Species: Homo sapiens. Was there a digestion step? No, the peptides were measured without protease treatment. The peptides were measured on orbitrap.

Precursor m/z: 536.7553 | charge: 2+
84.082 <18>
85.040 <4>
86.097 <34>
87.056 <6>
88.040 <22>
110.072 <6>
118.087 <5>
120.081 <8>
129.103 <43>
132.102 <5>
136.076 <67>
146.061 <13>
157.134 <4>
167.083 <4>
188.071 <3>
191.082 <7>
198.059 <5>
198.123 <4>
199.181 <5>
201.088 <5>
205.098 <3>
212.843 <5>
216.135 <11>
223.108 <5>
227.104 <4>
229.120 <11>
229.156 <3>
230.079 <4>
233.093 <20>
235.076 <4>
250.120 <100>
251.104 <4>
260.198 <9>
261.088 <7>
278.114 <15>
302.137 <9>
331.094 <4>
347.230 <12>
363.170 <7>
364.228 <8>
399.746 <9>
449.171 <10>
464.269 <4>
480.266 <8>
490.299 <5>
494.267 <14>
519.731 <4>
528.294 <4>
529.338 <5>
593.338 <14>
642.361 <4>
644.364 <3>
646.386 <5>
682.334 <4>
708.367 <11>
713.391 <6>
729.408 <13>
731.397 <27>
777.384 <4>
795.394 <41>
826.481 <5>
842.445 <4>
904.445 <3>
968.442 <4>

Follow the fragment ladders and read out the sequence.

Charge 2+ and m/z 536.7553 put the neutral mass of the precursor at 1071.496 Da.

The y series goes from the C-terminus, and its starting value is water plus a proton (19.018):
y1 132.102: +113.084 = L/I
y2 260.198: +128.096 = K
y3 347.230: +87.032 = S
y4 494.267: +147.037 = M(+15.99)
y5 593.338: +99.071 = V
y6 708.367: +115.029 = D
y7 795.394: +87.027 = S
Delta (MH+ - last y): 277.11 = a gap, perhaps N + Y

These steps get as far as {277.11}SDVM[Oxidation]SKL, leaving the gaps open. L is written for L/I.

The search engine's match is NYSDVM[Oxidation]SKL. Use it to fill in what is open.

NY accounts for the 277.11 gap (calc. 277.106).
Total: 1071.491 Da calculated, 1071.496 Da from the precursor.

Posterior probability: 99%
What each peak is: immonium K-NH3 at 84.082; immonium L/I at 86.097; a1 at 87.056; immonium D at 88.040; y1 at 132.102; immonium Y at 136.076; internal SK-H2O at 198.123; internal SK at 216.135; internal YS-CO at 223.108; internal YS-H2O at 233.093; internal M[Oxidation]S at 235.076; a2 at 250.120; internal YS at 251.104; y2 at 260.198; b2-NH3 at 261.088; b2 at 278.114; internal SDV at 302.137; y3 at 347.230; internal M[Oxidation]SK at 363.170; internal SDVM[Oxidation] at 449.171; y4 at 494.267; y5-CH4SO at 529.338; y5 at 593.338; y6-CH4SO at 644.364; y6 at 708.367; y7-CH4SO at 731.397; y7-H2O at 777.384; y7 at 795.394